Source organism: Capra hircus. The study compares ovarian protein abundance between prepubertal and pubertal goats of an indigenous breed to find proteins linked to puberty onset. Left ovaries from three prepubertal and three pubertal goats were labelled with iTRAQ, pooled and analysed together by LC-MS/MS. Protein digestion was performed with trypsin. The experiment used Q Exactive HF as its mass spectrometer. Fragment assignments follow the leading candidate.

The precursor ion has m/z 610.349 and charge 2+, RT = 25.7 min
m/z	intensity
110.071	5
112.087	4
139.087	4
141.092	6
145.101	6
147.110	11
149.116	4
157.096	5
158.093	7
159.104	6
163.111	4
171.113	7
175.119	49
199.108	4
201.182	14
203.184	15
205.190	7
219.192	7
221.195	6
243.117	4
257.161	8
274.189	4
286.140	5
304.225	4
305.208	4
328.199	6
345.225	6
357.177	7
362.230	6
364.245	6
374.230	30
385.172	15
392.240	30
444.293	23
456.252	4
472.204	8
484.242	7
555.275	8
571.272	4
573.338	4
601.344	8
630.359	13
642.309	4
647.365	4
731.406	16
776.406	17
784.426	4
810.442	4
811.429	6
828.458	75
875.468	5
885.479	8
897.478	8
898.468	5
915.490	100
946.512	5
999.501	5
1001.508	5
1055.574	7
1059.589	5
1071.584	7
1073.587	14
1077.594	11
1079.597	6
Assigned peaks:
y1	175.119
y2	274.189
y3	345.225
y4	444.293
y5	573.338
y6	630.359
y7	731.406
y8	828.458
b1	392.240
b4	647.365
b5	776.406
b6	875.468
b7	946.512
y1-NH3	158.093
y2-NH3	257.161
y3-NH3	328.199
y8-H2O	810.442
y8-NH3	811.429
a1	364.245
p-H2O^2	601.344
VA internal	171.113
PT internal	199.108
GEV internal	286.140
GEVA internal	357.177
PTGE internal	385.172
PTGEV internal	484.242
PTGEVA internal	555.275
imm(R-NH3)	112.087
Candidates:
  [+304.2054]-SPTGEVAVR, probability 0.99
Modifications: an iTRAQ 8-plex tag on the N-terminus; Molecular formula: C45[13C]7H90N15[15N]O17; Matched intensity: 50%; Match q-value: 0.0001; Stretches of unproven order: none